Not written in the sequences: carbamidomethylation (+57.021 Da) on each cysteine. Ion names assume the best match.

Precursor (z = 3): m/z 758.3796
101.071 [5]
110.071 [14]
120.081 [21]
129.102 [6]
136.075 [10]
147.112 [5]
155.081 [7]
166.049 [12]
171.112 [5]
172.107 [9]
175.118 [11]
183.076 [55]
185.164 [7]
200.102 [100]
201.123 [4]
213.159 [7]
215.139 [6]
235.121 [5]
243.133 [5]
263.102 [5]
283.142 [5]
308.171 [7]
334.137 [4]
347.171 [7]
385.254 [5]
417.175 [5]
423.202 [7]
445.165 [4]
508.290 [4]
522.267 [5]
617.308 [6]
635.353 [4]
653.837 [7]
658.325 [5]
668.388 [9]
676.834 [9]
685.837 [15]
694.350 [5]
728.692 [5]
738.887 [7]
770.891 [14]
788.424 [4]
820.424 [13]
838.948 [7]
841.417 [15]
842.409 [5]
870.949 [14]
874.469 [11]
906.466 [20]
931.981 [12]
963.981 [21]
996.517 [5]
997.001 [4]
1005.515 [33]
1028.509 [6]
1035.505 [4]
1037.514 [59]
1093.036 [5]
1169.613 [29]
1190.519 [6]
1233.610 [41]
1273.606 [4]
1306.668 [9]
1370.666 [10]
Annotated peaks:
175.12	y(1) +R
423.20	y(3) +TM[Oxidation]
522.27	y(4) +V
635.35	y(5) +L
1035.51	y(9)
1233.61	y(11) +PT
617.31	y(11) 2+
1370.67	y(12) +H
685.84	y(12) 2+
770.89	y(14) 2+ +GI
820.42	y(15) 2+ +V
870.95	y(16) 2+ +T
906.47	y(17) 2+ +A
963.98	y(18) 2+ +D
1037.51	y(19) 2+ +F
200.10	b(2) +AQ
347.17	b(3) +F
1169.61	y(11)-CH4SO
1306.67	y(12)-CH4SO
653.84	y(12)-CH4SO 2+
676.83	y(12)-H2O 2+
738.89	y(14)-CH4SO 2+
788.42	y(15)-CH4SO 2+
838.95	y(16)-CH4SO 2+
874.47	y(17)-CH4SO 2+
931.98	y(18)-CH4SO 2+
1005.52	y(19)-CH4SO 2+
1028.51	y(19)-H2O 2+
1093.04	y(20)-NH3 2+
183.08	b(2)-NH3
445.17	b(4)-NH3
172.11	a(2)
171.11	internal-GI
185.16	internal-LV-CO
201.12	internal-TV
213.16	internal-LV
215.14	internal-EL-CO
243.13	internal-EL
263.10	internal-FD
308.17	internal-GIH
334.14	internal-FDA
101.07	immonium Q
110.07	immonium H
120.08	immonium F
Possible peptides:
1. AQFDATVGIHPTAAEELVTM[Oxidation]R: 99%
Mods: oxidation on M20; Elemental formula: C98H157N27O33S; Calculated monoisotopic mass: 2272.1158 Da; Error: +0.5 ppm; Precursor neutral mass: 2272.117 Da

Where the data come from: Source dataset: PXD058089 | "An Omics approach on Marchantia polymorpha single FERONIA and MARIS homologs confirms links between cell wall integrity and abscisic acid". Sample origin: Marchantia polymorpha. Peptides were generated by digestion with trypsin. Fragmentation: HCD; instrument: Q Exactive Plus.